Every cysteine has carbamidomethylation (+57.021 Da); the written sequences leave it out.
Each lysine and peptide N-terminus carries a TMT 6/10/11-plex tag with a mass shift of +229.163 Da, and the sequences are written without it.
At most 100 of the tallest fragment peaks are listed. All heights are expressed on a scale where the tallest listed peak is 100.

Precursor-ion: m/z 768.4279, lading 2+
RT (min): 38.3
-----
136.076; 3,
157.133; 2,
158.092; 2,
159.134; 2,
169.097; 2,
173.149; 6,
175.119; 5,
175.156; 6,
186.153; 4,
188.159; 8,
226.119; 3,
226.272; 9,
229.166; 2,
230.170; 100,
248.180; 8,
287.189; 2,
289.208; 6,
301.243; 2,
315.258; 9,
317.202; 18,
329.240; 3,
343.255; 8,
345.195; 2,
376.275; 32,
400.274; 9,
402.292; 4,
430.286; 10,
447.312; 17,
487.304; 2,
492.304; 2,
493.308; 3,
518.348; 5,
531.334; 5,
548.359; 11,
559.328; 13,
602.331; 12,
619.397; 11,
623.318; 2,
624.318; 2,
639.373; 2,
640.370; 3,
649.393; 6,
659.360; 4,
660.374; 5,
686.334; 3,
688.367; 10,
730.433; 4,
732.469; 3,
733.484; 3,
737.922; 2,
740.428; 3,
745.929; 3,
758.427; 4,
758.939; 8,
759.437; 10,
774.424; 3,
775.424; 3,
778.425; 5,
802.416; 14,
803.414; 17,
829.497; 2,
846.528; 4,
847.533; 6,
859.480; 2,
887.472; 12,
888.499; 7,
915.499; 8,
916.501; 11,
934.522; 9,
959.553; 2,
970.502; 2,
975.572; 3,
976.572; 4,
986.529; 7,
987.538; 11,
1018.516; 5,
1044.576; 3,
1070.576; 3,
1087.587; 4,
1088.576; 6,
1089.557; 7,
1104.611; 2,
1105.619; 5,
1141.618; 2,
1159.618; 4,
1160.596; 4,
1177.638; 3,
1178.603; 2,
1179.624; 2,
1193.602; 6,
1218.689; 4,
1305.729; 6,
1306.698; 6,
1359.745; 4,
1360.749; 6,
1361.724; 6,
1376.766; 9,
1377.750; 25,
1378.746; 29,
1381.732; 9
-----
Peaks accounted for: 230.17 = tag ion, 376.28 = y1, 447.31 = y2, 887.47 = b7, 602.33 = b4, 916.50 = y7-H2O, 430.29 = y2-NH3, 759.44 = prec-H2O(2+), 315.26 = a1, 400.27 = b2, 934.52 = y7, 343.26 = b1, 1089.56 = b9, 1193.60 = y10, 649.39 = y4, 1018.52 = b8, 518.35 = y3, 778.43 = y5, 758.43 = b6, 1160.60 = b10, 659.36 = b5, 730.43 = a6, 740.43 = b6-H2O, 859.48 = y6-H2O, 487.30 = b3
What it could be:
1. IGSN[Deamidated]GVEMAAK 0.99
Calculated mass: 1534.8431 Da | Mass error: -1.2 ppm | Backbone bonds with an ion: 10 of 10 | Precursor neutral mass: 1534.841 Da | Order not shown by the fragments: none

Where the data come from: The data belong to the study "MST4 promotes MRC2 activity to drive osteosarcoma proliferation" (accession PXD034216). The origin of the sample is Homo sapiens. Conditions of this sample: strain: SaOS-2; material: osteosarcoma cells; tmt mix: MST4 overexpression and empty vector control, three replicates each. The digesting enzyme was trypsin. The instrument was Orbitrap Fusion, and the fragmentation method was HCD.